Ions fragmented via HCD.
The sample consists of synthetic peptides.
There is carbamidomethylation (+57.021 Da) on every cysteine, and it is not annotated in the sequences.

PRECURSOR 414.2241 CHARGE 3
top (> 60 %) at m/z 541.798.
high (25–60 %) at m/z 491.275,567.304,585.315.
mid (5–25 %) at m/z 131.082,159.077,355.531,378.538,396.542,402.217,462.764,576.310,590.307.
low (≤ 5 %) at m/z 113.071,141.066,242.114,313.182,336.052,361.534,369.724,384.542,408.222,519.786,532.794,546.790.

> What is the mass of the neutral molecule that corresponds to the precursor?
Neutral mass = 3 × (m/z − 1.00728) = 1239.650 Da.

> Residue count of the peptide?
10 residues long.

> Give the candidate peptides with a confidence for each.
ASTGWLFRFR
Confidence in the match: firm

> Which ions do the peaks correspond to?
131.08 a(2), 141.07 b(2)-H2O, 159.08 b(2), 242.11 b(3)-H2O, 313.18 y(4)(2+), 361.53 y(8)(3+), 369.72 y(5)(2+), 408.22 parent-H2O(3+), 462.76 y(6)(2+), 491.28 y(7)(2+), 532.79 y(8)-H2O(2+), 541.80 y(8)(2+), 576.31 y(9)-H2O(2+), 585.32 y(9)(2+)